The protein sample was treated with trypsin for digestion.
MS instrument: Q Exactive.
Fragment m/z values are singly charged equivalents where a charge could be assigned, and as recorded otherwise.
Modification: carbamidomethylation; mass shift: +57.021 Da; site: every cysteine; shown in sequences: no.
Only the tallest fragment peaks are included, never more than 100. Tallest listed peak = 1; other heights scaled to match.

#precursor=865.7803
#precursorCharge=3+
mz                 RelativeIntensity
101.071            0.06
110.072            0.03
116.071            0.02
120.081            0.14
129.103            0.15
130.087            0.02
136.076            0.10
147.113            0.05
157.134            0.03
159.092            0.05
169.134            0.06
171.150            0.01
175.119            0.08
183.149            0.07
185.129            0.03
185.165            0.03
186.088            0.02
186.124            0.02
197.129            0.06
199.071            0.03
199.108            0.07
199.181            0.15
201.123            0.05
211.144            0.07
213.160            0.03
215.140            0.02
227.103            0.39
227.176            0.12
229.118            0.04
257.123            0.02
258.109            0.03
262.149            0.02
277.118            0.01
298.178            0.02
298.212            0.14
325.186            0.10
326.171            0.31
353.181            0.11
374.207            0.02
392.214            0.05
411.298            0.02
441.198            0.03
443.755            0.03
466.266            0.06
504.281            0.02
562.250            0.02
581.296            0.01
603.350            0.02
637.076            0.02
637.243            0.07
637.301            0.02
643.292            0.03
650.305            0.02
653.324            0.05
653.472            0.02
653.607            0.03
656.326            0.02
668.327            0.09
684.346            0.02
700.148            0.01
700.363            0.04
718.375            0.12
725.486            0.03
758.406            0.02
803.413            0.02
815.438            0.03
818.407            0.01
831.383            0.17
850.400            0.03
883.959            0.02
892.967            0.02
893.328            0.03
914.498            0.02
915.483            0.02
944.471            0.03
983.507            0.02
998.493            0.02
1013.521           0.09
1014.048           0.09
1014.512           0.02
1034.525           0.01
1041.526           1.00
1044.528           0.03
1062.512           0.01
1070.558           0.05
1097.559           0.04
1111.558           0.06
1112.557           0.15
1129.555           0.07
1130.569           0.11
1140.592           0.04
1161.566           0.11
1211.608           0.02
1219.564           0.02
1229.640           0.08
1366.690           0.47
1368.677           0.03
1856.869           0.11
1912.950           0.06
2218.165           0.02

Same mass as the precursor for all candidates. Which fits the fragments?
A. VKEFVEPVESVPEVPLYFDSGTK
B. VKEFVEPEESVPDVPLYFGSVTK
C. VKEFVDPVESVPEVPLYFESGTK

Option C, VKEFVDPVESVPEVPLYFESGTK. Matched ions (b and y): 5 for A, 5 for B and 14 for C.

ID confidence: 0.99
Annotation:
y2-NH3 2+: 116.071
immonium F: 120.081
y1-H2O: 129.103
y1-NH3: 130.087
immonium Y: 136.076
y1: 147.113
PV-CO internal: 169.134
PV internal: 197.129
PE-CO internal: 199.108
VE-CO internal: 201.123
b2-NH3: 211.144
PE internal: 227.103
VE internal: 229.118
EF internal: 277.118
PVE internal: 326.171
y4-H2O: 374.207
y4: 392.214
DPVE internal: 441.198
b4: 504.281
b5: 603.350
y6: 668.327
b6-H2O: 700.363
b6: 718.375
y7: 831.383
b8: 914.498
y8: 944.471
y9: 1041.526
y20-NH3 2+: 1111.558
b10-H2O: 1112.557
b10: 1130.569
y10: 1140.592
b11: 1229.640
y12: 1366.690